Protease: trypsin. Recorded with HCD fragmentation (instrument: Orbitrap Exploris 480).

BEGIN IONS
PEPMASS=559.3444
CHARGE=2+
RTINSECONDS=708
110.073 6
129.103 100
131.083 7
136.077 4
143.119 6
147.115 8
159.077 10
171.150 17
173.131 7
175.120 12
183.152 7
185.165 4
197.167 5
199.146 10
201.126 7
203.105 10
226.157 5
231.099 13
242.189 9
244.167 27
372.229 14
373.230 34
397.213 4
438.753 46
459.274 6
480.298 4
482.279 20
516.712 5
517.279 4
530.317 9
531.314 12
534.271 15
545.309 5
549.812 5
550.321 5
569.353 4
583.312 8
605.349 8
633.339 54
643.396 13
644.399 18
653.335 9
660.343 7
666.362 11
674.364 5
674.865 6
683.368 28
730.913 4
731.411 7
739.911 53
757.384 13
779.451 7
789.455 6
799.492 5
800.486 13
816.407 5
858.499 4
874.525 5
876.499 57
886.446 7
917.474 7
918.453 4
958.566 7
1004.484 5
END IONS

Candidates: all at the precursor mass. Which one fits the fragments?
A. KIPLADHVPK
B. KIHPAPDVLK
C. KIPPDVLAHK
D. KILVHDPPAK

A fits best. Matched b and y ions per candidate: 9 for A, 6 for B, 5 for C and 4 for D.

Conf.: 0.99
Fragment ions: immonium H = 110.07, y1-H2O = 129.10, y1 = 147.12, y2-H2O = 226.16, b2 = 242.19, y2 = 244.17, int(PLAD) = 397.21, y8++ = 438.75, y4 = 480.30, int(PLADH) = 534.27, int(PLADHV) = 633.34, y6 = 666.36, y7 = 779.45, y8-H2O = 858.50, b8 = 874.53, y8 = 876.50